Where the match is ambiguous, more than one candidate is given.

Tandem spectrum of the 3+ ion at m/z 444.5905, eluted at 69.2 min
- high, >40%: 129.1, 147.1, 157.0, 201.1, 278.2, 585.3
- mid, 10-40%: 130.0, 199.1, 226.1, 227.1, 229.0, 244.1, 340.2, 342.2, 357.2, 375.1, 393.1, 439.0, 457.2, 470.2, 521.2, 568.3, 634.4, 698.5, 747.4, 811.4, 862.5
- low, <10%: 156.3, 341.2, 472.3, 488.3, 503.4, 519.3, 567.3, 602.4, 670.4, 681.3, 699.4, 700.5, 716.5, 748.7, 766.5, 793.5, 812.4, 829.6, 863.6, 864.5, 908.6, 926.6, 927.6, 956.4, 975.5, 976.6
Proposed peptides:
* KDLLDIIKDMK (prob. 99%)
Modified residues: none; Chemical formula: C59H106N14O18S; Precursor error: -2.5 ppm; Explained intensity: 68%; Backbone bonds with an ion: 10 of 10; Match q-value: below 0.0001
Assigned peaks:
m/z 129.1: y1-H2O
m/z 278.2: y2
m/z 147.1: y1
m/z 585.3: b5
m/z 521.2: y4
m/z 568.3: b5-NH3
m/z 357.2: b3
m/z 634.4: y5
m/z 393.1: y3
m/z 698.5: b6
m/z 227.1: b2-NH3
m/z 244.1: b2
m/z 862.5: y7
m/z 470.2: b4 or b8^2+
m/z 340.2: b3-NH3
m/z 226.1: b2-H2O
m/z 811.4: b7
m/z 747.4: y6
m/z 375.1: y3-H2O
m/z 602.4: y10^2+
m/z 488.3: y8^2+
m/z 567.3: b5-H2O
m/z 699.4: b6 M+1
m/z 975.5: y8
m/z 681.3: b6-NH3
m/z 863.6: y7 M+1
m/z 812.4: b7 M+1
m/z 793.5: b7-H2O
m/z 976.6: y8 M+1

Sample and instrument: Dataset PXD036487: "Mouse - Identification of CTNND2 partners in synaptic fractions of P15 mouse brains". Source species: Mus musculus. Peptides were generated by digestion with trypsin. MS2 spectra: HCD, acquired on Orbitrap Fusion. Fragment m/z values are accurate only to about 0.5.